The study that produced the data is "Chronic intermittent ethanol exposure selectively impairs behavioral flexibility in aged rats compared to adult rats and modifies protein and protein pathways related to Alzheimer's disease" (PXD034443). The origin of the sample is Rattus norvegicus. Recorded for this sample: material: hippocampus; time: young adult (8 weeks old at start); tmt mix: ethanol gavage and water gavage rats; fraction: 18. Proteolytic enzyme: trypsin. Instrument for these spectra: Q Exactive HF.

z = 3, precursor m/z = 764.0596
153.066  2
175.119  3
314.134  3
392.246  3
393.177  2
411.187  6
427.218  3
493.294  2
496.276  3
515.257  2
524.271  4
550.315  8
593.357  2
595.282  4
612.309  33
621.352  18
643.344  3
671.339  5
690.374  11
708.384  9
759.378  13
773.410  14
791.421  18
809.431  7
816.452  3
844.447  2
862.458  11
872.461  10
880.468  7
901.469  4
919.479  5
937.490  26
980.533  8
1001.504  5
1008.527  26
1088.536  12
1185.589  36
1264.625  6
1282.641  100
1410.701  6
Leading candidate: [+304.2071]-STGASTAGAPPSELFPGPGER
Conf.: near certain
Precursor error: +0.3 ppm
Measured neutral mass: 2289.157 Da
Order taken from the database: G17-E20
Fragment assignments:
y1: 175.119
internal-PSE: 314.134
b1: 392.246
internal-PPSE: 411.187
internal-PSEL: 427.218
b2: 493.294
y5: 515.257
internal-PPSEL: 524.271
b3: 550.315
a4: 593.357
y6-NH3: 595.282
y6: 612.309
b4: 621.352
internal-PPSELF: 671.339
b5-H2O: 690.374
b5: 708.384
y7: 759.378
b6-H2O: 791.421
b6: 809.431
b7-H2O: 862.458
y8: 872.461
b7: 880.468
b8-H2O: 919.479
b8: 937.490
a9: 980.533
y9: 1001.504
b9: 1008.527
y10: 1088.536
y11: 1185.589
y12-H2O: 1264.625
y12: 1282.641
y14: 1410.701